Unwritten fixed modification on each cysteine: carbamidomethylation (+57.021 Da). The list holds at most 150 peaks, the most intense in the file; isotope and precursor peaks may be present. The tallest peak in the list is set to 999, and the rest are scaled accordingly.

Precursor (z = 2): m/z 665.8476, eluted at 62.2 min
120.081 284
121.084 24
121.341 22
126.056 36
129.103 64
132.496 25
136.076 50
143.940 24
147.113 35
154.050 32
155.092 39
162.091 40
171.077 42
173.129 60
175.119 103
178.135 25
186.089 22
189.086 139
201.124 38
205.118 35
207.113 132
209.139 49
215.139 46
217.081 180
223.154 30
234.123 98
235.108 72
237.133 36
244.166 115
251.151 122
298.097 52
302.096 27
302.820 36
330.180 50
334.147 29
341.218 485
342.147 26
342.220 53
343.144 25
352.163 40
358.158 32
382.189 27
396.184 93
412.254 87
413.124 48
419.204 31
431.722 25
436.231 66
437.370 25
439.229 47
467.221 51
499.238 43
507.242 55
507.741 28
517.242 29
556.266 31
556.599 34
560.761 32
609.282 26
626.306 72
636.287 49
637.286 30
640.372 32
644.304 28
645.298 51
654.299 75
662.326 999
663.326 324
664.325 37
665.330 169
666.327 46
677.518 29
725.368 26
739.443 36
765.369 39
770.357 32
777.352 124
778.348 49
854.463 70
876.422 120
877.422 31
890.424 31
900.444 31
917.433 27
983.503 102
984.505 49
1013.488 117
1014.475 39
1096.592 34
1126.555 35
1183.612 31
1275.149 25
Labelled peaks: 341.218 is y3, 120.081 is imm F, 207.113 is a2, 244.166 is y2, 983.503 is y9, 412.254 is y4, 235.108 is b2, 854.463 is y8, 129.103 is y1-H2O, 342.220 is y3 iso1, 330.180 is b3-H2O, 984.505 is y9 iso1, 739.443 is y7, 147.113 is y1, 1096.592 is y10, 640.372 is y6, 358.158 is internal IED, 1183.612 is y11, 121.084 is imm F iso1
Best match: FSIEDVEVAPPK
P(correct): 99%
Alternative assignments: none close
Chemical formula: C61H95N13O20
Calculated monoisotopic mass: 1329.6816 Da
Bonds covered: 10 of 11
Protein match: All-trans-retinol dehydrogenase [NAD(+)] ADH1B (ADH1B, P00325)
Location: 22-33
Protein's organism: Homo sapiens
Observed mass: 1329.681 Da
Residues whose order the peaks leave open: E7-V8

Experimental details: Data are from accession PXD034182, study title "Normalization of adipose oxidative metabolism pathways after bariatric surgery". Source organism: Homo sapiens. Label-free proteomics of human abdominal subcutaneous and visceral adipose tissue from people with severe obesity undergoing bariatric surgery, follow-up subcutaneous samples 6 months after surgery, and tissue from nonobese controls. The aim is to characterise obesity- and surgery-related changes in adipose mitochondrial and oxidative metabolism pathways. Recorded for this sample: material: subcutaneous abdominal adipose tissue; clinical group: morbid obesity; time: baseline (at surgery). The proteins underwent trypsin digestion. Instrument = Q Exactive HF; fragmentation = HCD.